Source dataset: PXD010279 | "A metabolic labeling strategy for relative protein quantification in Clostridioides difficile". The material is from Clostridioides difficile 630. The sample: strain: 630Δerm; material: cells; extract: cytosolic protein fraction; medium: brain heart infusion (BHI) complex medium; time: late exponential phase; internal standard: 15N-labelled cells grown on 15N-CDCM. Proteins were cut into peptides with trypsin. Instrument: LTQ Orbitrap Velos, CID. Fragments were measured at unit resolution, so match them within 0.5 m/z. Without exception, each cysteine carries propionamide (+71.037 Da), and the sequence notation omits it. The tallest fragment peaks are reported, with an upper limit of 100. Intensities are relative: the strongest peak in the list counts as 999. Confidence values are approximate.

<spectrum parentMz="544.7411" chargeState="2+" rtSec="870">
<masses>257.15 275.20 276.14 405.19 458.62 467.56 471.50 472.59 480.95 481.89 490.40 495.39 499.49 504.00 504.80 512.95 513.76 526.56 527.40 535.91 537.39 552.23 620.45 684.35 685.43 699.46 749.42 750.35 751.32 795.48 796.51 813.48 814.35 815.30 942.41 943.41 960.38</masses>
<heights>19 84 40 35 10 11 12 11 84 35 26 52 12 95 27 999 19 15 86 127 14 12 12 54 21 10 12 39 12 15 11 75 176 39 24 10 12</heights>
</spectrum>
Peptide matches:
- M[Oxidation]QEFM[Oxidation]DKK (prob. 99%)
PTMs: oxidation on M1 and oxidation on M5
Molecular formula: C45H73N11O16S2
Calculated mass: 1087.4678 Da
Precursor mass error: -0.2 ppm
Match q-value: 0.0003
From protein: Proline--tRNA ligase 2 (proS2, Q18CD7)
Protein's organism: Clostridioides difficile
Ion assignments:
y2	275.20
b2	276.14
b3	405.19
p-H2O²⁺	535.91
b4	552.23
y5	684.35
y5 M+1	685.43
y6	813.48
b6	814.35
b6 M+1	815.30
b7	942.41
b7 M+1	943.41